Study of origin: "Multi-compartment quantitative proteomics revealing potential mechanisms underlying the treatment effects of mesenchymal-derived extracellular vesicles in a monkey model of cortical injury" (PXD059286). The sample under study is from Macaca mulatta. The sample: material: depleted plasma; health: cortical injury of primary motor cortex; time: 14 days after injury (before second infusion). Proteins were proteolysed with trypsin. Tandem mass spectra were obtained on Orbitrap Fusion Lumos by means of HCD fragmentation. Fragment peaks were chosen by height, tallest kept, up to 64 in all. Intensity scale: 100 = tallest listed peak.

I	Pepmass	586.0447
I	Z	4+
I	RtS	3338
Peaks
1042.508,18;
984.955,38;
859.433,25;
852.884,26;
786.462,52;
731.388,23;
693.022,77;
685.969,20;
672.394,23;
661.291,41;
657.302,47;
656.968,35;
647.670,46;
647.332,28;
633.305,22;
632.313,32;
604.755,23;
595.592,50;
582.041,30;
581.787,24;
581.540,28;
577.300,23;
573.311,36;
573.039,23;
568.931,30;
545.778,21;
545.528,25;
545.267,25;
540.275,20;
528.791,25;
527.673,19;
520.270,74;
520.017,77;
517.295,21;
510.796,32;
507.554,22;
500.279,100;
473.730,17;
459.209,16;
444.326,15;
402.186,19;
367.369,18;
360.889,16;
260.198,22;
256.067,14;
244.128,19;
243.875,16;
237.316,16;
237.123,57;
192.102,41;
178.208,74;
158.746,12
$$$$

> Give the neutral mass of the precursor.
Take the m/z, subtract 1.00728, multiply what remains by 4, and you get 2340.150 Da.

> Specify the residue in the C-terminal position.
K (lysine).

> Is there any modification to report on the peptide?
No, none.

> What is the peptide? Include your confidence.
YTHYNERDEIPHNDIALLK
Confidence: 0.99

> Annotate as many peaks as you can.
y17(4+) 520.02; y17(3+) 693.02; y17(4+) M+1 520.27; a2 237.12; y7 786.46; b14(3+) 595.59; b16(3+) M+1 657.30; y16(3+) M+1 647.67; b10(2+) 661.29; b16(2+) 984.96; b16(3+) 656.97; y9(2+) 510.80; prec-NH3(4+) M+1 582.04; prec-H2O(4+) 581.54; y16(3+) 647.33; prec-NH3(4+) 581.79; b9(2+) 604.76; y2 260.20; y4 444.33